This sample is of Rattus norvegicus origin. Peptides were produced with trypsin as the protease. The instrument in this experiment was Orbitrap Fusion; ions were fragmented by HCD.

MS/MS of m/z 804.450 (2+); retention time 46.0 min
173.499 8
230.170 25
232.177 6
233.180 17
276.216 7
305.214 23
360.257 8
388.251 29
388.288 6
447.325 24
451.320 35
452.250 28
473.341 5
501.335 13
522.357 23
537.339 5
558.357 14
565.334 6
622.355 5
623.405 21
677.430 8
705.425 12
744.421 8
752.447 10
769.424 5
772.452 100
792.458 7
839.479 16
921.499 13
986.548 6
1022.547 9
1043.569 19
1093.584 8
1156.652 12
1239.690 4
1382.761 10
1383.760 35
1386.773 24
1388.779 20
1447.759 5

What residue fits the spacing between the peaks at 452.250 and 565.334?
gap=113.084; residue=leucine or isoleucine (L/I); residue mass=113.084

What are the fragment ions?
451.320	y1 +K[TMTpro]
522.357	y2 +A
623.405	y3 +T
752.447	y4 +E
839.479	y5 +S
986.548	y6 +F
1043.569	y7 +G
1156.652	y8 +I
452.250	b1 +[TMTpro]-M[Oxidation]
565.334	b2 +I
622.355	b3 +G
769.424	b4 +F
501.335	b2-CH4SO
558.357	b3-CH4SO
705.425	b4-CH4SO
792.458	b5-CH4SO
921.499	b6-CH4SO
1022.547	b7-CH4SO
1093.584	b8-CH4SO
537.339	a2
772.452	precursor-CH4SO^2+
305.214	intact tag

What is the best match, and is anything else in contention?
1) [TMTpro]-M[Oxidation]IGFSETAK[TMTpro] | 99%